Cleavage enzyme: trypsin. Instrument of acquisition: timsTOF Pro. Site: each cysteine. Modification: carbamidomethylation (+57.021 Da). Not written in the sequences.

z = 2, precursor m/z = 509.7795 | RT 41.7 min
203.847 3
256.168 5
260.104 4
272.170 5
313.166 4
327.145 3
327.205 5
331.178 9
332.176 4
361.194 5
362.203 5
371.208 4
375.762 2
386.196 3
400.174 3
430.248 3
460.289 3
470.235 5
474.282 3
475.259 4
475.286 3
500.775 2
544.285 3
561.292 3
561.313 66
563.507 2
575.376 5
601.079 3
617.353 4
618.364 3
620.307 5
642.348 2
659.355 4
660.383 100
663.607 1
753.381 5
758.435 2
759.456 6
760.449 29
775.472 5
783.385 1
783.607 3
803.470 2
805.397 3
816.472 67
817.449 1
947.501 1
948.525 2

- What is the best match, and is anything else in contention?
  AMGVVSLWR, 99%

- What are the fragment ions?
  y2	361.194
y3	474.282
y4	561.313
y5	660.383
y6	759.456
y7	816.472
y8	947.501
b3	260.104
y4-NH3	544.285
parent-H2O++	500.775

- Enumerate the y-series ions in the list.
  y2, y3, y4, y5, y6, y7 and y8.

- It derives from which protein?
  MobA-like NTP transferase domain protein (CCNA_01211, A0A0H3C7K8), residues 199 to 207.

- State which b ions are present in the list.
  b3.